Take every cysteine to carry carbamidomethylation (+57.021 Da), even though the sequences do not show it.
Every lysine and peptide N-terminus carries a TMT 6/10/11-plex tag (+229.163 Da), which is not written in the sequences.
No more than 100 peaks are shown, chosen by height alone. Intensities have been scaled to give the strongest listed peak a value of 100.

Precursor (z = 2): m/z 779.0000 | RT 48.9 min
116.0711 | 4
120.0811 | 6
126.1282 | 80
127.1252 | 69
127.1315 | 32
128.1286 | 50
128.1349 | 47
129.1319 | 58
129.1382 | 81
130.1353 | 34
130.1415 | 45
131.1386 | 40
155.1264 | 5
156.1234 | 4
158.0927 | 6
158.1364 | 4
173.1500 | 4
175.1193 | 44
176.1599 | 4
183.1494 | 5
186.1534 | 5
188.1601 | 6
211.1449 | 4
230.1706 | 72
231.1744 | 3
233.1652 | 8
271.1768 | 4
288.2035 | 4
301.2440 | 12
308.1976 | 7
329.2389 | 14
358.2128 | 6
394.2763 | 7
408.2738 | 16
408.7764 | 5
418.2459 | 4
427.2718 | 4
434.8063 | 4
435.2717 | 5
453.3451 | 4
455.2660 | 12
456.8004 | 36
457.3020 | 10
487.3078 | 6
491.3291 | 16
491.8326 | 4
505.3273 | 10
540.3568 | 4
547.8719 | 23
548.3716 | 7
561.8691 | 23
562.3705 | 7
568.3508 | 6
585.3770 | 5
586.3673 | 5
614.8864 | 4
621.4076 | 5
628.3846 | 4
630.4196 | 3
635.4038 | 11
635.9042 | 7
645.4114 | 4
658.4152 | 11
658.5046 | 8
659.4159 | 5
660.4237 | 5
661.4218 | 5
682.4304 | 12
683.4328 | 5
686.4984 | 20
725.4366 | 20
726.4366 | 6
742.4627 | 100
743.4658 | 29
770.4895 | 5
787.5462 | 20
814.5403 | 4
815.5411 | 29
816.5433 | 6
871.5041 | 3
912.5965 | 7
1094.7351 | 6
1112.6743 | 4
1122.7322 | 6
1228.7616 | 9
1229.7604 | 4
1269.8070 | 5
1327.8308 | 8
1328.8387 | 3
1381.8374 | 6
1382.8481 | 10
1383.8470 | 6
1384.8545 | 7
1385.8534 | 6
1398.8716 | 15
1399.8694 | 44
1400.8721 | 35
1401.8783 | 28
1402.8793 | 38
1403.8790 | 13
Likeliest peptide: VKEPPIFIR
Match probability: 99%
Next best: -
Modifications: only the fixed ones | Elemental formula: C69[13C]8H127N15[15N]2O16 | Precursor mass error: -0.1 ppm | Matched intensity: 73% | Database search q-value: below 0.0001 | Source protein: Titin (Ttn, A2ASS6) | Protein's organism: Mus musculus | Neutral mass: 1555.985 Da
Peak labels: y1 175.12; y2 288.20; y3 435.27; y5 645.41; y6 742.46; y7 871.50; y8 1228.76; y8++ 614.89; b1 329.24; b2 686.50; b3 815.54; b4 912.60; b4++ 456.80; b5++ 505.33; b6 1122.73; b6++ 561.87; b7 1269.81; b7++ 635.40; y1-NH3 158.09; y2-NH3 271.18; y3-NH3 418.25; y5-NH3 628.38; y6-NH3 725.44; a1 301.24; a2 658.50; a3 787.55; a6 1094.74; p-NH3++ 770.49; int PI-CO 183.15; int PI 211.14; int PPI 308.20; int PIF 358.21; int PPIF 455.27; int KE 487.31; int PPIFI 568.35; Imm-F 120.08; intact tag 230.17; reporter ion 126.13; reporter ion 127.13; reporter ion 127.13; reporter ion 128.13; reporter ion 128.13; reporter ion 129.13; reporter ion 129.14; reporter ion 130.14; reporter ion 130.14; reporter ion 131.14; intact tag isotope 231.17; b4++ isotope 457.30; b6++ isotope 562.37; b7++ isotope 635.90; y6-NH3 isotope 726.44; y6 isotope 743.47; b3 isotope 816.54; y8 isotope 1229.76

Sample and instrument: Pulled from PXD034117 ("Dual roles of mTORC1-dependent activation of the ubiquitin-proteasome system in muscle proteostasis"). Source organism: Mus musculus. Cleaved with trypsin. Source instrument: Q Exactive HF.